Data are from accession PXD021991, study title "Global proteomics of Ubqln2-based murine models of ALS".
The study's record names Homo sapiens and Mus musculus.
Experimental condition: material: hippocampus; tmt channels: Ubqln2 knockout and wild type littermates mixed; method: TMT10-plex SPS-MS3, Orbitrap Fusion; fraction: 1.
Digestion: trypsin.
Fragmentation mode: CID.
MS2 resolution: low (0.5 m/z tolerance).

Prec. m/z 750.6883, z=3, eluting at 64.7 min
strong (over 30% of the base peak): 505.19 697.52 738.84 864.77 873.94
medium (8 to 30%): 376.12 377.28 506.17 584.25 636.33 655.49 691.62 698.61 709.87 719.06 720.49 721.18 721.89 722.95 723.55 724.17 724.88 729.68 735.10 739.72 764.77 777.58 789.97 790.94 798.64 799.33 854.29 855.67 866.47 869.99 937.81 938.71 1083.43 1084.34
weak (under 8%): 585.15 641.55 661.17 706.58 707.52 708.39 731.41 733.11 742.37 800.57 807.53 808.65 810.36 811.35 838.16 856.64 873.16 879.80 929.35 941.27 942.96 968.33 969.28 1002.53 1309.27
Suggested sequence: [TMT6plex]-TSC[Carbamidomethyl]LYNDPEMSSMEK[TMT6plex]
Reliability: 0.99
PTMs: a TMT 6/10/11-plex tag on the N-terminus, carbamidomethylation on C3 and a TMT 6/10/11-plex tag on K15
Elemental formula: C88[13C]8H154N20[15N]2O33S3
Calculated mass: 2249.0420 Da
Precursor error: +0.5 ppm
Stretches of unproven order: T1-Y5, P8-E9
Peak assignments: b13-H2O^2 864.77; y2 505.19; b9^2 655.49; y1 376.12; b10^2 721.18; y2+i 506.17; y3 636.33; b14^2 937.81; b11^2 764.77; b7 1083.43; y8^2 584.25; y1+i 377.28; b5 854.29; b6 968.33; y5 810.36; y9^2 641.55; b6+i 969.28; y6 941.27